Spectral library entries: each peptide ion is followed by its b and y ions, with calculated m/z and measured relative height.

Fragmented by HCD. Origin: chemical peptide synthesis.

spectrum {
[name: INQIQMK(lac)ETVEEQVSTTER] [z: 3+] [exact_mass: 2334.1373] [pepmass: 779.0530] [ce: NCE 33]
175.1190: 100 y1
228.1343: 32 b2
356.1928: 44 b3
506.2569: 26 y4
593.2889: 99 y5
692.3574: 49 y6
820.4159: 23 y7
949.4585: 40 y8
1078.5011: 61 y9
1158.5823: 21 b9
}

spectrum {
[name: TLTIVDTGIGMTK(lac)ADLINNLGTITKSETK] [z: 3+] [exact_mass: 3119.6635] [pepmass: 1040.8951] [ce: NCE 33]
147.1128: 24 y1
215.1390: 95 b2
248.1605: 13 y2
316.1867: 74 b3
429.2708: 44 b4
528.3392: 34 b5
592.3301: 100 y5
643.3661: 17 b6
702.3762: 8 b13^2
744.4138: 13 b7
801.4352: 18 b8
914.5193: 26 b9
971.5408: 14 b10
}

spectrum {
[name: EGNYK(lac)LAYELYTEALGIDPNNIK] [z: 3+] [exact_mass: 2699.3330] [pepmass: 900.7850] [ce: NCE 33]
147.1128: 9 y1
187.0713: 38 b2
260.1969: 5 y2
301.1143: 5 b3
374.2398: 8 y3
464.1776: 5 b4
488.2827: 5 y4
506.2427: 2 b8^2
570.7640: 6 b9^2
585.3355: 100 y5
627.3060: 4 b10^2
664.2937: 10 b5
700.3624: 31 y6
708.8377: 2 b11^2
759.3616: 10 b12^2
777.3777: 12 b6
813.4465: 12 y7
848.4149: 24 b7
870.4680: 71 y8
983.5520: 19 y9
1011.4782: 12 b8
1054.5891: 10 y10
1140.5208: 26 b9
1183.6317: 6 y11
1253.6049: 19 b10
1284.6794: 5 y12
1416.6682: 4 b11
}

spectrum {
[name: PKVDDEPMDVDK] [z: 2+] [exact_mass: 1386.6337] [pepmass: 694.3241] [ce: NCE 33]
147.1128: 30 y1
226.1550: 69 b2
262.1397: 35 y2
325.2234: 32 b3
361.2082: 28 y3
391.1900: 3 b7^2
440.2504: 14 b4
476.2351: 15 y4
514.2237: 8 b9^2
555.2773: 13 b5
607.2756: 5 y5
645.7977: 38 y11^2
684.3199: 20 b6
704.3284: 64 y6
833.3710: 21 y7
912.4131: 4 b8
948.3979: 24 y8
1027.4401: 22 b9
1063.4248: 57 y9
1126.5085: 9 b10
1162.4933: 100 y10
1241.5354: 10 b11
1290.5883: 9 y11
}

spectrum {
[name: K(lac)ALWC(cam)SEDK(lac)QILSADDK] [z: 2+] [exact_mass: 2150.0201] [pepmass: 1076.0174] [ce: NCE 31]
147.1128: 23 y1
262.1397: 29 y2
272.1605: 43 b2
377.1667: 21 y3
385.2445: 100 b3
448.2038: 30 y4
535.2358: 70 y5
571.3239: 14 b4
648.3199: 38 y6
667.3277: 3 y11^2
761.4039: 26 y7
818.3865: 6 b6
887.9376: 3 b14^2
1002.9646: 12 b16^2
1062.4561: 1 b8
1089.5786: 10 y9
1204.6056: 20 y10
1333.6482: 2 y11
1420.6802: 18 y12
1580.7108: 6 y13
}

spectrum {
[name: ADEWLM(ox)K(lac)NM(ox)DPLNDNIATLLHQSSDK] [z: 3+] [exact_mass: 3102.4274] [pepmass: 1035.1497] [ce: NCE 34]
147.1128: 40 y1
187.0713: 63 b2
262.1397: 14 y2
316.1139: 59 b3
436.2038: 34 y4
502.1932: 38 b4
564.2624: 32 y5
615.2773: 25 b5
701.3213: 100 y6
814.4053: 48 y7
927.4894: 30 y8
1028.5371: 46 y9
1099.5742: 83 y10
1212.6583: 12 y11
1441.7281: 14 y13
1555.7711: 14 y14
1765.9080: 12 y16
}

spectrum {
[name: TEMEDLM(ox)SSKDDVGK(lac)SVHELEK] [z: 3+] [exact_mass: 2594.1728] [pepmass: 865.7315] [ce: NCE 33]
147.1128: 3 y1
231.0975: 10 b2
276.1554: 2 y2
362.1380: 1 b3
389.2395: 3 y3
518.2820: 3 y4
549.7931: 1 y9^2
655.3409: 5 y5
821.9178: 1 y14^2
841.4414: 4 y7
865.4338: 100 y15^2
938.9515: 2 y16^2
995.4935: 1 y17^2
1041.5575: 1 y8
1053.0070: 2 y18^2
1098.5790: 6 y9
1117.5283: 1 y19^2
1183.0485: 3 y20^2
1197.6473: 2 y10
1312.6743: 1 y11
1427.7013: 2 y12
}

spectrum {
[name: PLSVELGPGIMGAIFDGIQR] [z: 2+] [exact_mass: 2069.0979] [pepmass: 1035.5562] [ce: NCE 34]
175.1190: 70 y1
211.1441: 42 b2
298.1761: 41 b3
473.2831: 100 y4
526.2871: 28 b5
976.5211: 18 y9
1107.5615: 58 y10
1277.6671: 18 y12
1374.7198: 67 y13
1431.7413: 86 y14
1544.8253: 32 y15
1673.8679: 24 y16
}

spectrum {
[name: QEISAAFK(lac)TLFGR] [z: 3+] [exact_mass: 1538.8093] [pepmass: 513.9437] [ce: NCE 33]
175.1190: 15 y1
232.1404: 11 y2
258.1085: 25 b2
371.1925: 13 b3
379.2088: 41 y3
397.2320: 2 y6^2
492.2929: 37 y4
529.2617: 3 b5
593.3406: 100 y5
600.2988: 7 b6
747.3672: 5 b7
793.4567: 23 y6
940.5251: 7 y7
1011.5622: 2 y8
}

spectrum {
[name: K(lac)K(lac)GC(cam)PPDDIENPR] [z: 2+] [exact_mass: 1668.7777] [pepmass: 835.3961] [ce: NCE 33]
175.1190: 25 y1
272.1717: 11 y2
386.2146: 12 y3
401.2395: 21 b2
458.2609: 13 b3
526.7540: 15 y9^2
628.3413: 12 y5
743.3682: 12 y6
955.4479: 12 y8
1052.5007: 100 y9
1269.5529: 8 y11
1495.6733: 6 b12
}

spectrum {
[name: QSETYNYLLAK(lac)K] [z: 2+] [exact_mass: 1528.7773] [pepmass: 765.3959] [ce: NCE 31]
147.1128: 50 y1
216.0979: 39 b2
345.1405: 16 b3
347.2289: 100 y2
404.2524: 1 y6^2
418.2660: 92 y3
461.2738: 3 y7^2
531.3501: 60 y4
542.8055: 2 y8^2
644.4341: 48 y5
723.2944: 2 b6
807.4974: 45 y6
886.3577: 1 b7
921.5404: 63 y7
1084.6038: 29 y8
1112.5259: 1 b9
1183.5630: 6 b10
1185.6514: 24 y9
1314.6940: 33 y10
1401.7261: 10 y11
}

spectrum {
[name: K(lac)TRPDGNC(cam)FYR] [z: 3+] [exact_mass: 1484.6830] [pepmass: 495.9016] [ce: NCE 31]
169.5948: 1 y2^2
175.1190: 55 y1
229.6397: 10 b3^2
243.1290: 5 y3^2
278.1661: 7 b4^2
302.1711: 10 b2
335.6796: 16 b5^2
338.1823: 100 y2
364.1903: 15 b6^2
421.2118: 26 b7^2
458.2722: 38 b3
485.2507: 84 y3
501.2271: 1 b8^2
514.7164: 1 y8^2
592.7669: 2 y9^2
645.2814: 1 y4
656.2930: 1 b10^2
670.3519: 22 b5
727.3734: 33 b6
816.3458: 9 y6
841.4163: 42 b7
}

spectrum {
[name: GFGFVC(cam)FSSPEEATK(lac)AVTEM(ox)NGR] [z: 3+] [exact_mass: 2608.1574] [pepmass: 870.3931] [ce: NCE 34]
175.1190: 43 y1
205.0972: 12 b2
232.1404: 6 y2
262.1186: 24 b3
346.1833: 12 y3
362.1581: 7 y6^2
493.2188: 79 y4
508.2554: 12 b5
622.2614: 34 y5
723.3090: 100 y6
822.3774: 69 y7
893.4146: 72 y8
1093.5306: 25 y9
1194.5784: 13 y10
1265.6155: 8 y11
}